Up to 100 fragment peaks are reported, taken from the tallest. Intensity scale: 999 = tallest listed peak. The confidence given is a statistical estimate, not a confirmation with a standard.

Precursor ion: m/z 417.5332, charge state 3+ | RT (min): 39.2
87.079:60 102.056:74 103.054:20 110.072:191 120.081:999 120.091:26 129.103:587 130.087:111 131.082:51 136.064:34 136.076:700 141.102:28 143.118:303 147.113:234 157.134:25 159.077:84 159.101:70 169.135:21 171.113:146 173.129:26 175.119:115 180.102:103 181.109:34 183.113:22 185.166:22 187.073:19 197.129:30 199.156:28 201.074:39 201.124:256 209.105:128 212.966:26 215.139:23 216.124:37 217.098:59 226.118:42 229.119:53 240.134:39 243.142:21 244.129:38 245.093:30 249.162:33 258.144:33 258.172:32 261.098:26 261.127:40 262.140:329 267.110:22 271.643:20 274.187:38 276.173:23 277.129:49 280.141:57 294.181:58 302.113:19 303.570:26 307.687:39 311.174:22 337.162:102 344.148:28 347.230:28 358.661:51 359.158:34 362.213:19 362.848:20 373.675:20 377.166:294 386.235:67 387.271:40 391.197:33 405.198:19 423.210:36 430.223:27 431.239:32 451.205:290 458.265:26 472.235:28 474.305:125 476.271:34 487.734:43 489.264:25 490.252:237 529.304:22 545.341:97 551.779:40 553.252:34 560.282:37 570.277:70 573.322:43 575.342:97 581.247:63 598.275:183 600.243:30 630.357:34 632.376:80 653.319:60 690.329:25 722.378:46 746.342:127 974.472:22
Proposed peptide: HAAGNFYIN[+0.9840]DK
Confidence: 0.99
Elemental formula: C56H79N15O18
Theoretical neutral mass: 1249.5728 Da
Mass error: +4.0 ppm
Matched intensity: 61%
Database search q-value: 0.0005
From protein: Delta-1-pyrroline-5-carboxylate dehydrogenase, mitochondrial (ALDH4A1, A7YWE4)
Residues: 499-509
Peak labels: 110.072 (immonium H), 120.081 (immonium F), 129.103 (y1-H2O), 130.087 (y1-NH3), 136.076 (immonium Y), 147.113 (y1), 181.109 (a2), 201.124 (int IN[+0.9840]-CO), 209.105 (b2), 217.098 (b5-H2O 2+), 229.119 (int IN[+0.9840]), 244.129 (y2-H2O), 262.140 (y2), 280.141 (b3), 337.162 (b4), 344.148 (int IN[+0.9840]D), 359.158 (y3-H2O), 377.166 (y3), 423.210 (a5), 451.205 (b5), 472.235 (y4-H2O), 490.252 (y4), 570.277 (a6), 581.247 (b6-NH3), 598.275 (b6), 653.319 (y5)

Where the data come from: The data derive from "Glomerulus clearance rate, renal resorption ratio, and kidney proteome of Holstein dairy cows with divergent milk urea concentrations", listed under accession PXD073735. Sample species: Bos taurus. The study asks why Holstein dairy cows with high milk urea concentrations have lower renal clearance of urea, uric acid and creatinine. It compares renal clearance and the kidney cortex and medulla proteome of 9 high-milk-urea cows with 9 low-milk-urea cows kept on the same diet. Recorded for this sample: strain: German Holstein; material: kidney cortex and medulla; medium: total mixed ration, 15% crude protein. Proteins were cut into peptides with trypsin. Acquisition instrument: Q Exactive HF.